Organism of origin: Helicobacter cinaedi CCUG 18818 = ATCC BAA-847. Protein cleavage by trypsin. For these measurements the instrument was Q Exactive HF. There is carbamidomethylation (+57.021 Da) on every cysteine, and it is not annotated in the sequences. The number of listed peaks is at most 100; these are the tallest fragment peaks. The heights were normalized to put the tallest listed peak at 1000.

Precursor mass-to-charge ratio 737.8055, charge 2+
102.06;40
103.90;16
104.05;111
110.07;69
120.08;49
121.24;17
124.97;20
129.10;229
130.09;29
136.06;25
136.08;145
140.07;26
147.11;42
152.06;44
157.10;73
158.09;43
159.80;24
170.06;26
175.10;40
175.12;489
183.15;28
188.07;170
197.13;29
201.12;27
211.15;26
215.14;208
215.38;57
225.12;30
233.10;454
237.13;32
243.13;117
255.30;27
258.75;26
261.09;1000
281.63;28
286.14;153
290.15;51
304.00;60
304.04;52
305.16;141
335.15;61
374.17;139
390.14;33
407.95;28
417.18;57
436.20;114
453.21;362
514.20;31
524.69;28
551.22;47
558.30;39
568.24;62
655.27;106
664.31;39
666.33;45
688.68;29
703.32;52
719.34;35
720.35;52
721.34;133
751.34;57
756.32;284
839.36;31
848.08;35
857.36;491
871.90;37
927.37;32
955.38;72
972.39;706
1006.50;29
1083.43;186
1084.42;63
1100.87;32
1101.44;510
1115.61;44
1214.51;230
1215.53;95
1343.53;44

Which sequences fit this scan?
MEIEN[+0.9840]TTSDYDR
Estimated probability: 99%
Other possibilities: none found

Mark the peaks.
ion	m/z
imm. E	102.06
imm. M	104.05
imm. Y	136.08
y1-NH3	158.09
y1	175.12
int(EI-CO)	215.14
int(EI-H2O)	225.12
a2	233.10
int(EI)	243.13
b2	261.09
y2	290.15
b3	374.17
y3	453.21
y9 2+	551.22
y4	568.24
y5	655.27
y6	756.32
y7-H2O	839.36
y7	857.36
y8-NH3	955.38
y8	972.39
y9-H2O	1083.43
y9-NH3	1084.42
y9	1101.44
y10	1214.51

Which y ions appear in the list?
y1, y2, y3, y4, y5, y6, y7, y8, y9 and y10.

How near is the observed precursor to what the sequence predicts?
Expected m/z 737.8038; deviation +2.4 ppm.

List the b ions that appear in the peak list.
b2 and b3.